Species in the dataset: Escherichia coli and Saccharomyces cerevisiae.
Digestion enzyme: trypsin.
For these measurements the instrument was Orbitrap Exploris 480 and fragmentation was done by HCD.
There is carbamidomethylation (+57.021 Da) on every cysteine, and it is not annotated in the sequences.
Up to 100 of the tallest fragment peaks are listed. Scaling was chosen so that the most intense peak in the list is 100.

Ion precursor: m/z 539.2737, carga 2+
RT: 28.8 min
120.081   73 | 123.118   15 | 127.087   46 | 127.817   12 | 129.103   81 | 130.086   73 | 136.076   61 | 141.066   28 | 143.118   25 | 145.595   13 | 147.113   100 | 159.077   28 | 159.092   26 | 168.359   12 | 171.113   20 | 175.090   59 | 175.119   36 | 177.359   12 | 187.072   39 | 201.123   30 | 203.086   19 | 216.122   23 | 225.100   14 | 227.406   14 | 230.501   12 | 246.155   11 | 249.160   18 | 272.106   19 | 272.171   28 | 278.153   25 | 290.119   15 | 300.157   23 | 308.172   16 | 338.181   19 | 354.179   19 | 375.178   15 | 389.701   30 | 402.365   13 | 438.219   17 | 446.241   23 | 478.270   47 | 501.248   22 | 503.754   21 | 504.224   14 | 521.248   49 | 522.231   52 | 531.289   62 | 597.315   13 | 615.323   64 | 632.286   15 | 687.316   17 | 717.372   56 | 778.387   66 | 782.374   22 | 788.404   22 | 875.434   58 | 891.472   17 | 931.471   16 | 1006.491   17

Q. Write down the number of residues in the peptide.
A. A total of 9 residues.

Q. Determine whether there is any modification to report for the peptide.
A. No.

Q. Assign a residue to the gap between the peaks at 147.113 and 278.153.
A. The difference is 131.040, which corresponds to methionine (M), residue mass 131.040.

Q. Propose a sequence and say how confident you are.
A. ADLYHSLMK
How sure: 99%
Could also be: none

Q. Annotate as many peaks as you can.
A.
m/z 129.103: y1-H2O
m/z 130.086: y1-NH3
m/z 136.076: Imm-Y
m/z 147.113: y1
m/z 159.077: a2
m/z 187.072: b2
m/z 278.153: y2
m/z 300.157: b3
m/z 308.172: y5^2
m/z 338.181: int HSL
m/z 389.701: y6^2
m/z 446.241: y7^2
m/z 478.270: y4
m/z 501.248: int LYHS
m/z 503.754: y8^2
m/z 597.315: y5-H2O
m/z 615.323: y5
m/z 687.316: b6
m/z 778.387: y6
m/z 782.374: b7-H2O
m/z 891.472: y7
m/z 1006.491: y8

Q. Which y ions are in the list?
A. y1, y2, y4, y5, y6, y7 and y8.

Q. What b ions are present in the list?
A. b2, b3 and b6.